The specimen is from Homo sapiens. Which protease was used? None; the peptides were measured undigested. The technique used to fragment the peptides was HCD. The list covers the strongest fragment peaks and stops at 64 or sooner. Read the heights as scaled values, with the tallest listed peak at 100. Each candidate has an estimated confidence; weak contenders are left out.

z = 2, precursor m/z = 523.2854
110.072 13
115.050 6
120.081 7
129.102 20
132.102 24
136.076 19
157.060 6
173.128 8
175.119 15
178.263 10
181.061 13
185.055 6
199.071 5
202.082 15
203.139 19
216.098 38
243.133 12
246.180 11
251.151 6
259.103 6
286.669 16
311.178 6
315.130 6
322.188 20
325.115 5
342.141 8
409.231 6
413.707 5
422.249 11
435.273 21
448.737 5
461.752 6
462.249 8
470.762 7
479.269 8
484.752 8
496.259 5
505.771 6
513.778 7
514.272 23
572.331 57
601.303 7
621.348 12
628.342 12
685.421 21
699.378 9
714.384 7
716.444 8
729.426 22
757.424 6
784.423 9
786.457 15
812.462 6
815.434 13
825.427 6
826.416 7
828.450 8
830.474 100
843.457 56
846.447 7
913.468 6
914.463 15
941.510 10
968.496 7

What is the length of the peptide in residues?
Residue count: 9.

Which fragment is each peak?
{"y1": 132.102, "b2-NH3": 199.071, "y2": 203.139, "b2": 216.098, "b7-NH3++": 413.707, "b8-H2O++": 448.737, "y8-H2O++": 470.762, "internal QTQR": 514.272, "b5": 601.303, "b6": 714.384, "y6": 729.426, "y7-H2O": 812.462, "b7-H2O": 825.427, "y7": 830.474, "b8": 914.463, "y8-NH3": 941.510}

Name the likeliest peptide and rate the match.
  SQTQRLEAL [99%]

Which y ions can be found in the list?
y1, y2, y6 and y7.

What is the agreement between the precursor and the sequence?
The error is -0.1 ppm, given a calculated m/z of 523.2855.

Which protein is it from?
Probable ATP-dependent RNA helicase DDX27 (DDX27, Q96GQ7), residues 467 to 475.

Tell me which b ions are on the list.
b2, b5, b6 and b8.